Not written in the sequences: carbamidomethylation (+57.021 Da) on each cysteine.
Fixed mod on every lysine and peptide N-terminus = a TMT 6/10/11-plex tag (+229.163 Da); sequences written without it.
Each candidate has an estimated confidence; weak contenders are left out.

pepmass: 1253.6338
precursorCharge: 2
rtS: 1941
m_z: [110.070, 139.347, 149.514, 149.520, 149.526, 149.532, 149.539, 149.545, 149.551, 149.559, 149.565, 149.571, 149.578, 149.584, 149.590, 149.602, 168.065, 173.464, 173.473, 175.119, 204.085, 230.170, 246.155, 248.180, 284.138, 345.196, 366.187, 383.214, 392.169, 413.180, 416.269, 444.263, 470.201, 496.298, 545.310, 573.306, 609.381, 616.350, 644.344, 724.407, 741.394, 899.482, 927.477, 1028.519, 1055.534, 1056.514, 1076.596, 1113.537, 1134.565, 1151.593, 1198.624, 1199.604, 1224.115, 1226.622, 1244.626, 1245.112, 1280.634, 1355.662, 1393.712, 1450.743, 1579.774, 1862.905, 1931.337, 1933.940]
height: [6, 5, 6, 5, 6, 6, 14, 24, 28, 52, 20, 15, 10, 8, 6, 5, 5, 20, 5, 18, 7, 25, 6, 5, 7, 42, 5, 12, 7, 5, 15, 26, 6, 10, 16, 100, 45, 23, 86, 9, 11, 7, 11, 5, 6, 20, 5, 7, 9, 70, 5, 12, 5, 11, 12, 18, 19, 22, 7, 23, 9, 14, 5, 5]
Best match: DVEAPWEGLEPGSWDLIHAR
Estimated probability: 99%
Modifications: only the fixed ones
Chemical formula: C111[13C]4H169N28[15N]O34
Calculated monoisotopic mass: 2505.2491 Da
Share of listed intensity explained: 72%
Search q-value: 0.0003
Protein match: Methyltransferase-like protein (CTHT_0058360, G0SCT5)
Protein positions: 123-142
Precursor neutral mass: 2505.253 Da
Stretches of unproven order: P11-W14
Ion assignments: 573.306: b3, 644.344: b4, 1151.593: y10, 609.381: y5, 345.196: b1, 444.263: b2, 230.170: tag ion, 616.350: a4, 1450.743: y13, 1355.662: b10, 1056.514: b7, 1280.634: y11, 1245.112: p-NH3²⁺, 175.119: y1, 545.310: a3, 416.269: a2, 1862.905: y16, 1244.626: p-H2O²⁺, 383.214: y3, 1226.622: b9, 741.394: b5, 927.477: b6, 496.298: y4, 1579.774: y14, 724.407: y6, 1134.565: y10-NH3, 1113.537: b8, 899.482: a6, 1393.712: y12, 284.138: internal PW, 110.070: imm. H, 246.155: y2, 470.201: internal PWEG, 1198.624: a9, 1028.519: a7, 1933.940: y17, 366.187: y3-NH3, 413.180: internal PWE

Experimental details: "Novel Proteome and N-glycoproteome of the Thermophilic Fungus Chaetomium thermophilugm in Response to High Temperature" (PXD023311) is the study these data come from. Species of origin: Thermochaetoides thermophila. Conditions of this sample: strain: CGMCC 3.17990; material: mycelium; medium: CCM medium; time: 3 days growth; temperature: 30, 50 and 55 °C mixed in one TMT set; fraction: 11. Proteins were proteolysed with trypsin. Acquisition details: instrument Q Exactive Plus, fragmentation HCD.